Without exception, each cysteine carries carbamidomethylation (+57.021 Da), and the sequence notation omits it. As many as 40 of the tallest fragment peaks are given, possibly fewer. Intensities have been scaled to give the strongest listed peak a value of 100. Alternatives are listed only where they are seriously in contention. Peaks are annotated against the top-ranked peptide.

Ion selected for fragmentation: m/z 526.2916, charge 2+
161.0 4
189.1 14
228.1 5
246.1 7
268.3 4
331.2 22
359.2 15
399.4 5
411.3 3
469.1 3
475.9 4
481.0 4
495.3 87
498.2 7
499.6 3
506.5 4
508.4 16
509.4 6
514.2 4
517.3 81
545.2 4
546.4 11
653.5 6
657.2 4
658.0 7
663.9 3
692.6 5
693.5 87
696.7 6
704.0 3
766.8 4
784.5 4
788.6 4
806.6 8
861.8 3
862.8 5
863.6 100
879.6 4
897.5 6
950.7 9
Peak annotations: 268.3: y2, 399.4: y3, 546.4: y4, 693.5: y5, 806.6: y6, 863.6: y7, 950.7: y8, 475.9: y8++, 189.1: b2, 246.1: b3, 359.2: b4, 506.5: b5, 653.5: b6, 784.5: b7, 897.5: b8, 788.6: y6-H2O, 228.1: b3-H2O, 879.6: b8-H2O, 331.2: a4, 517.3: precursor-H2O++
Likeliest peptide: TSGIFFMIK(+8.01)
Match probability: 99%
Mods: a heavy SILAC label on K9; Theoretical neutral mass: 1050.5663 Da; Mass error: +2.2 ppm; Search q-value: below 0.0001; Source protein: Phosphate acetyltransferase (pta, P65862); Location: 149-157; Taxon: Staphylococcus aureus; Observed mass: 1050.569 Da; Order taken from the database: none

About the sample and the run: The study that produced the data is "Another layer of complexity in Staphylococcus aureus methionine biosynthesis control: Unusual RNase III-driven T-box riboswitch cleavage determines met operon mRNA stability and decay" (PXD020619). The sample was sourced from Staphylococcus aureus subsp. aureus str. Newman. The peptides come from proteins digested with trypsin. Peptides were fragmented with CID. Fragment masses are of low resolution, good to about 0.5 m/z.